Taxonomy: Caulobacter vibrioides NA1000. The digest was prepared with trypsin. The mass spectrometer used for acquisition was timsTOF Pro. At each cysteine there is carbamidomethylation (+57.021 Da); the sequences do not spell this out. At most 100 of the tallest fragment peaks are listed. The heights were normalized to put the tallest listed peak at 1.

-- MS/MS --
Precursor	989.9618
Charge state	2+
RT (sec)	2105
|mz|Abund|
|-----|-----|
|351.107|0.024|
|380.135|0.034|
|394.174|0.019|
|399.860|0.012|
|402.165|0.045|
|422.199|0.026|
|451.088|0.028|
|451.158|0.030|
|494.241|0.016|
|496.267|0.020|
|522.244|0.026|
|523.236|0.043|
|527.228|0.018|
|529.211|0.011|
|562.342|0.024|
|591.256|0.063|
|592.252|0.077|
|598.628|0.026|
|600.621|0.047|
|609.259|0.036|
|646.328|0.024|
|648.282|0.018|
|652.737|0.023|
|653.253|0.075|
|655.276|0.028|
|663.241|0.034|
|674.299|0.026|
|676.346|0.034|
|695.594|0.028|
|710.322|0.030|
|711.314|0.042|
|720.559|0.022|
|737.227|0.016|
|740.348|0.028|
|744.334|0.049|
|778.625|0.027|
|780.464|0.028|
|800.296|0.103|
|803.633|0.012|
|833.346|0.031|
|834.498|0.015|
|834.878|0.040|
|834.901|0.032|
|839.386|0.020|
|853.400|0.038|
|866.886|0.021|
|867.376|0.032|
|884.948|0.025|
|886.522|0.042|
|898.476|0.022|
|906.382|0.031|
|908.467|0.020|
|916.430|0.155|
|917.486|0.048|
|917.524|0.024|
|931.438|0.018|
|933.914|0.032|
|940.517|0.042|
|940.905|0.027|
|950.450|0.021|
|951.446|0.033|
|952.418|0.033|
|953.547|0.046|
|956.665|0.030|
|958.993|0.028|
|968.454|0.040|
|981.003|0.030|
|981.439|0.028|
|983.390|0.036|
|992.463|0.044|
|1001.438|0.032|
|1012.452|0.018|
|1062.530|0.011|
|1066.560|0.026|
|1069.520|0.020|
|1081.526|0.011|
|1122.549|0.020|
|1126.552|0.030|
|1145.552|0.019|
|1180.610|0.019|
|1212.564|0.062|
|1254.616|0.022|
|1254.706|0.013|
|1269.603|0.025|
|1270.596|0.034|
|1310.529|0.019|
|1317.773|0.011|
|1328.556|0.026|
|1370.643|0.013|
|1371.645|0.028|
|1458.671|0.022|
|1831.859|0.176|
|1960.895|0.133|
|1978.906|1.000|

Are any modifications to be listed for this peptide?
Yes. To report: oxidation on M3.

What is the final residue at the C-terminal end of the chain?
Glutamate [E].

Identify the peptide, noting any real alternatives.
VFM[Oxidation]GASTGSLLVHDDEGVE
Chance of being right: 0.99

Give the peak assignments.
precursor = 1978.906, b18 = 1831.859, b18++ = 916.430, y7 = 800.296, b6-H2O = 591.256, y11 = 1212.564, b6 = 609.259, y6 = 663.241, y12 isotope = 1270.596, b7 = 710.322, precursor-NH3++ = 981.439, b5 = 522.244, y12 = 1269.603, b17++ = 866.886, b3 = 394.174, y9 = 1012.452, a5 = 494.241, y13 = 1370.643, b11-H2O = 1062.530

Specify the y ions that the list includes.
y6, y7, y9, y11, y12 and y13.

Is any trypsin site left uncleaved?
No, none.

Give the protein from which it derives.
Dihydroorotase (CCNA_00392, A0A0H3C5S1), residues 150 to 168.

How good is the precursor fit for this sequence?
The expected m/z is 989.9568, making the error +5.1 ppm.